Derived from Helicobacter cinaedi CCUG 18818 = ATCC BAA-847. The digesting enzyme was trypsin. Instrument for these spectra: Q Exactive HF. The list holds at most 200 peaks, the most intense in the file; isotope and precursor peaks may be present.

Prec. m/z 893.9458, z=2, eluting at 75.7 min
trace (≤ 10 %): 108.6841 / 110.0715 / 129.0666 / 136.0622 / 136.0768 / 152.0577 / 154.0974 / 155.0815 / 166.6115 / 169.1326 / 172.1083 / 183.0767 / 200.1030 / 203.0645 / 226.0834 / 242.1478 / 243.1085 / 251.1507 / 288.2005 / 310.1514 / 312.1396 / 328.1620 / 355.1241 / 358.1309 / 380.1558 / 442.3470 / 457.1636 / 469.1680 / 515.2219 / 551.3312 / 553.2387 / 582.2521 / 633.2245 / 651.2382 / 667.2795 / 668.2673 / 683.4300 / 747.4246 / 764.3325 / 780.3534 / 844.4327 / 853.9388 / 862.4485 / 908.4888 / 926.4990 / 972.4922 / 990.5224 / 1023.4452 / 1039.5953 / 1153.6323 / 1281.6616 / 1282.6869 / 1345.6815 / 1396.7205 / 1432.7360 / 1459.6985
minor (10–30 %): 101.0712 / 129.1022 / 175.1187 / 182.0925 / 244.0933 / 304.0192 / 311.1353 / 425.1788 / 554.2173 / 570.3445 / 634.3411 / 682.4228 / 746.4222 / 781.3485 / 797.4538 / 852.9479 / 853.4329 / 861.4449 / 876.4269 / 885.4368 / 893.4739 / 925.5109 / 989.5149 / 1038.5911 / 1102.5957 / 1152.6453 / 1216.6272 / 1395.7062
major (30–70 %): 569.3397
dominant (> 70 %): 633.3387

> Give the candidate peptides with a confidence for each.
- QAQNENLQDIPTM[+15.9949]IR | 0.99

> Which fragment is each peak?
101.0712 = a1+; 172.1083 = a2+; 175.1187 = y1+; 182.0925 = b2-H2O+; 183.0767 = b2-NH3+; 200.1030 = b2+; 226.0834 = internal-NE-H2O; 242.1478 = internal-LQ; 243.1085 = internal-QN; 244.0933 = internal-NE; 288.2005 = y2+; 310.1514 = b3-H2O+; 311.1353 = b3-NH3+; 312.1396 = b3-NH3+ isotope; 328.1620 = b3+; 425.1788 = b4-NH3+; 553.2387 = b5-H2O+; 554.2173 = b5-NH3+; 569.3397 = y5-CH4SO+; 570.3445 = y5-CH4SO+ isotope; 633.3387 = y5+; 634.3411 = y5+ isotope; 667.2795 = b6-H2O+; 668.2673 = b6-NH3+; 682.4228 = y6-CH4SO+; 683.4300 = y6-CH4SO+ isotope; 746.4222 = y6+; 747.4246 = y6+ isotope; 780.3534 = b7-H2O+; 781.3485 = b7-NH3+; 797.4538 = y7-CH4SO+; 844.4327 = y7-NH3+; 861.4449 = y7+; 862.4485 = y7+ isotope; 885.4368 = precursor-NH3++; 925.5109 = y8-CH4SO+; 972.4922 = y8-NH3+; 989.5149 = y8+; 990.5224 = y8+ isotope; 1023.4452 = b9-H2O+; 1038.5911 = y9-CH4SO+; 1039.5953 = y9-CH4SO+ isotope; 1102.5957 = y9+; 1216.6272 = y10+; 1345.6815 = y11+; 1459.6985 = y12+